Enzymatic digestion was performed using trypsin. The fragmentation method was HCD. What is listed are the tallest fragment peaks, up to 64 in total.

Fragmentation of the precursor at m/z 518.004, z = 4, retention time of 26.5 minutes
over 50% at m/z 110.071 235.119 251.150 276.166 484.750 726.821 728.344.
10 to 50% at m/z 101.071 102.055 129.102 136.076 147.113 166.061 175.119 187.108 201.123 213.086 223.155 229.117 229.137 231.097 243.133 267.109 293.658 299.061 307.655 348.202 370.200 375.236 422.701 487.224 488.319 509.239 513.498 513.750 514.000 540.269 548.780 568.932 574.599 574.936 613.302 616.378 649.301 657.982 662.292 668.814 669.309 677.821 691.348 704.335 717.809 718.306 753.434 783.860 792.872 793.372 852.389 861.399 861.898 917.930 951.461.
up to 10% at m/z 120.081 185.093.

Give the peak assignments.
110.071 → immonium H
484.750 → y7++
728.344 → y11++
235.119 → b2
251.150 → internal HL
276.166 → y2
613.302 → y9++
861.898 → y13++ isotope
102.055 → immonium E
677.821 → y10++
548.780 → y8++
669.309 → y10-NH3++
793.372 → y12++ isotope
223.155 → internal HL-CO
861.399 → y13++
657.982 → y15+++
792.872 → y12++
175.119 → y1
574.936 → y13+++ isotope
513.750 → p-NH3++++
540.269 → y8-NH3++
243.133 → b4++
307.655 → b5++
101.071 → immonium Q
136.076 → immonium Y
574.599 → y13+++
951.461 → y7-NH3
691.348 → y5-NH3
514.000 → p-NH3++++ isotope
668.814 → y10-H2O++
783.860 → y12-H2O++
267.109 → internal HE
487.224 → b8++
231.097 → internal ET
348.202 → b3
852.389 → y13-H2O++
422.701 → b7++
917.930 → y14++
513.498 → p-H2O++++
213.086 → internal ET-H2O
120.081 → immonium F

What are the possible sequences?
1) PHLHETEEQPYFRETR (prob. 99%)

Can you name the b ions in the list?
b2, b3, b4, b5, b7 and b8.

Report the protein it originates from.
Zinc finger protein 652 (ZNF652, Q9Y2D9), residues 70 to 85.

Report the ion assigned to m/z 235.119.
m/z 235.119 is labelled b2, which refers to the first 2 residues (PH), charge 1+.